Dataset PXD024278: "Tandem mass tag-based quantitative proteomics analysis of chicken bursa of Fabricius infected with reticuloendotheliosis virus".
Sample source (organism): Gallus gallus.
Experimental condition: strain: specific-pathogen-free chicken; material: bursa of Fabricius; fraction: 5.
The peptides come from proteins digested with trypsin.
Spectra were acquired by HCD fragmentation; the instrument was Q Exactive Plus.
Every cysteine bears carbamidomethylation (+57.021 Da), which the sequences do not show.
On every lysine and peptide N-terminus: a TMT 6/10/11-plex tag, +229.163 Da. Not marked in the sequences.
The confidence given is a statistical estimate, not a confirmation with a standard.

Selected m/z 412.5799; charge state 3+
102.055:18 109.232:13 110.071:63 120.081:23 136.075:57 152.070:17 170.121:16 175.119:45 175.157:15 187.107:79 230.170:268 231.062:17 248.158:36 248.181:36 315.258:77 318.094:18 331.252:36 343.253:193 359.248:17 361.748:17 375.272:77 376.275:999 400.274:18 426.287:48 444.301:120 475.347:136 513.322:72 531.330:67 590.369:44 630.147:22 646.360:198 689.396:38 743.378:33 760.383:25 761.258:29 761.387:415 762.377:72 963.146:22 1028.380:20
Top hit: LTSDDVK
Confidence: leaning, 80%
Next best: ITSDDVK - doubtful, 20%
I/L variants: identical fragment masses.
Neutral mass: 1234.718 Da
Fragment matches for the leading candidate: 230.170 = cleaved tag | 231.062 = int DD | 315.258 = a1 | 318.094 = int SDD | 343.253 = b1 | 359.248 = y1-NH3 | 376.275 = y1 | 426.287 = b2-H2O | 444.301 = b2 | 475.347 = y2 | 513.322 = b3-H2O | 531.330 = b3 | 590.369 = y3 | 646.360 = b4 | 743.378 = b5-H2O | 761.387 = b5